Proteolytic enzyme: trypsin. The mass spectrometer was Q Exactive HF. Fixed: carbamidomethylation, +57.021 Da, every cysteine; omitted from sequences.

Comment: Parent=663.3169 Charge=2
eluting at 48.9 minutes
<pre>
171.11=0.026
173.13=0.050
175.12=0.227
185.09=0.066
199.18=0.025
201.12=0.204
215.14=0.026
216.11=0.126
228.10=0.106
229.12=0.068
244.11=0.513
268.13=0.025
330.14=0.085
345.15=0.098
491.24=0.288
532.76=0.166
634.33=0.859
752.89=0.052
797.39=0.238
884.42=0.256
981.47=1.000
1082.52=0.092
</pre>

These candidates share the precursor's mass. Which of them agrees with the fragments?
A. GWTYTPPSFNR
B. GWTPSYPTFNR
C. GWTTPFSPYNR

B, GWTPSYPTFNR. Ion types: b and y; matched: 6 for A, 9 for B and 6 for C.

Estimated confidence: 99%
Annotated peaks: 175.12 [y1], 185.09 [PS internal], 216.11 [a2], 244.11 [b2], 345.15 [b3], 491.24 [y8^2], 532.76 [y9-H2O^2], 634.33 [y5], 797.39 [y6], 884.42 [y7], 981.47 [y8], 1082.52 [y9]